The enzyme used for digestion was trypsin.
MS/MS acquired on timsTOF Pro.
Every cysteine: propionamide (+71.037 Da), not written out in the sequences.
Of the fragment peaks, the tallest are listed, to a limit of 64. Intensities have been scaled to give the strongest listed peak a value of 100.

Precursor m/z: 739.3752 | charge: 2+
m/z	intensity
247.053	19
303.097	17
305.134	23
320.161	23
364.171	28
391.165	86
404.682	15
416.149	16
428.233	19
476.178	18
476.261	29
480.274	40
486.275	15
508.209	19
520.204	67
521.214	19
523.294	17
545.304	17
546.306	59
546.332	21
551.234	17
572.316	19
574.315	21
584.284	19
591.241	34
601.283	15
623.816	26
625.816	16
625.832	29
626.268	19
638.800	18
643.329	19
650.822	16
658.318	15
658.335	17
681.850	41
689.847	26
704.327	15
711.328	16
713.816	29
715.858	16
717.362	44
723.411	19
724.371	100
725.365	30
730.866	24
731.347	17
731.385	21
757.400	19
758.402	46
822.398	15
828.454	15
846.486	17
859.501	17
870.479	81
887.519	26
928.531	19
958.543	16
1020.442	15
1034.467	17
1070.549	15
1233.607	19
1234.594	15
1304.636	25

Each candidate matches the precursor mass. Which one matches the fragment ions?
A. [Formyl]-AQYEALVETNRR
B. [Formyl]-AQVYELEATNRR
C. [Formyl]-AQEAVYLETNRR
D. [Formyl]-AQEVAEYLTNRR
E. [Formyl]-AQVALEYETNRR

Option A.

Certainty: 90%
Labelled peaks:
| m/z | ion |
|---|---|
| 391.165 | b3 |
| 428.233 | y3-NH3 |
| 520.204 | b4 |
| 546.306 | y4 |
| 591.241 | b5 |
| 625.832 | y10^2 |
| 658.335 | y5-NH3 |
| 689.847 | y11^2 |
| 704.327 | b6 |
| 730.866 | prec-NH3^2 |
| 757.400 | y6-NH3 |
| 870.479 | y7-NH3 |
| 887.519 | y7 |
| 958.543 | y8 |
| 1070.549 | y9-NH3 |
| 1233.607 | y10-NH3 |